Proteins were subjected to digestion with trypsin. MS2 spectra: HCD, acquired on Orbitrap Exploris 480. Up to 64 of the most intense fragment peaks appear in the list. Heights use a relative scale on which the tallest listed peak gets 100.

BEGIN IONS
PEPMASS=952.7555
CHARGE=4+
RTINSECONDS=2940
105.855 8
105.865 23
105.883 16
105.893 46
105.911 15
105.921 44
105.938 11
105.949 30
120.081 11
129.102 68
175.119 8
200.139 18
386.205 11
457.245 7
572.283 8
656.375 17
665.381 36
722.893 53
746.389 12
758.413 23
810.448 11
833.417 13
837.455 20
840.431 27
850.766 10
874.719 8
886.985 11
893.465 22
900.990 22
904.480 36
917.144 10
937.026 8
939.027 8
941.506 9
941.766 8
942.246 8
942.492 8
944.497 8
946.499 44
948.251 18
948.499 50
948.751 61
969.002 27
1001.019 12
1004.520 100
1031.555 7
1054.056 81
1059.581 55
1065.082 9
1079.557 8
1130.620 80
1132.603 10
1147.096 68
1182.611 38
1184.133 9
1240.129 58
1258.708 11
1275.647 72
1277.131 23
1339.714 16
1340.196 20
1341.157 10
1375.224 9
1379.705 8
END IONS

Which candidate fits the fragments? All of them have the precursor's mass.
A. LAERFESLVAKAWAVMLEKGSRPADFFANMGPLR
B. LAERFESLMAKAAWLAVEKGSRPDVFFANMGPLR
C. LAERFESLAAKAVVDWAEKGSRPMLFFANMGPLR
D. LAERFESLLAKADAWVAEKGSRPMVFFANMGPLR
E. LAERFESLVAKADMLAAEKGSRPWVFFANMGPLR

LAERFESLLAKADAWVAEKGSRPMVFFANMGPLR (D). Per candidate, the matched b and y ions number 5 for A, 6 for B, 5 for C, 27 for D and 5 for E.

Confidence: confident, 99%
Ion assignments: y1 175.119, y12 1379.705, y15²⁺ 840.431, y16²⁺ 904.480, y17²⁺ 969.002, y18²⁺ 1004.520, y19²⁺ 1054.056, y20²⁺ 1147.096, y21²⁺ 1182.611, y22²⁺ 1240.129, y23²⁺ 1275.647, y23³⁺ 850.766, y24³⁺ 893.465, y25²⁺ 1375.224, y25³⁺ 917.144, b6 746.389, b7 833.417, b8 946.499, b9 1059.581, b10 1130.620, b11 1258.708, b12²⁺ 665.381, b13²⁺ 722.893, b16²⁺ 900.990, b18²⁺ 1001.019, b19²⁺ 1065.082, b22³⁺ 810.448, b12-H2O²⁺ 656.375, precursor-H2O⁴⁺ 948.251, precursor-NH3⁴⁺ 948.499, int(AK) 200.139, int(AKAD) 386.205, immonium F 120.081, precursor-NH3⁴⁺ iso1 948.751